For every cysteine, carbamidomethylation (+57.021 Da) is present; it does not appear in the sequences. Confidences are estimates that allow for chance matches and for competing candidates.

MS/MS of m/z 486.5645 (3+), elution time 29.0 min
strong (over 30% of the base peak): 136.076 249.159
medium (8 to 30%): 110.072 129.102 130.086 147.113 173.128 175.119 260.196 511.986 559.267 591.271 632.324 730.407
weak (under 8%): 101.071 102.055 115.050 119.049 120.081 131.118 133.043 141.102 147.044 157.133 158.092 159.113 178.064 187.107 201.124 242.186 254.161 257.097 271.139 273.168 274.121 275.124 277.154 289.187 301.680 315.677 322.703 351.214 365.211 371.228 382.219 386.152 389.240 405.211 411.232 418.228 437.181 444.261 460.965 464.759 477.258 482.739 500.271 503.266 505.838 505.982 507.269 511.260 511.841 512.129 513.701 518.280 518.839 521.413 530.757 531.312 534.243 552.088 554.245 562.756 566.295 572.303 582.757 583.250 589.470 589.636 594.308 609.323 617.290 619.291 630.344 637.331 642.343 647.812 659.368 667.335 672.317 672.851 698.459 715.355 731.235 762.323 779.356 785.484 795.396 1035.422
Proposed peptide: YLCK[GG]M[Oxidation]NEEIK, probability 99%
Modified residues: a diglycine remnant of ubiquitin on K4 and oxidation on M5
Intensity explained: 53%
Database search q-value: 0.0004
Protein match: Zinc finger E-box-binding homeobox 2 (Zeb2, Q9R0G7)
Location: 602-611
Marked peaks: 102.055 (immonium E), 129.102 (y1-H2O), 130.086 (y1-NH3), 133.043 (immonium C(cam)), 136.076 (immonium Y), 147.113 (y1), 242.186 (y2-H2O), 249.159 (a2), 260.196 (y2), 274.121 (int(LC)), 277.154 (b2), 371.228 (y3-H2O), 389.240 (y3), 437.181 (b3), 500.271 (y4-H2O), 511.260 (y7^2), 518.280 (y4), 559.267 (y8-CH4SO^2), 582.757 (y8-NH3^2), 591.271 (y8^2), 632.324 (y5), 647.812 (y9^2), 762.323 (y6-NH3), 779.356 (y6)

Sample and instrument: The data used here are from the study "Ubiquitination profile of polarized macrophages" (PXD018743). The biological source of the sample is Mus musculus. Conditions of this sample: material: macrophages; treatment: lipopolysaccharide; extract: K-ε-GG ubiquitin remnant peptide enrichment. The protease used was trypsin. Instrument: Q Exactive (fragmentation by HCD).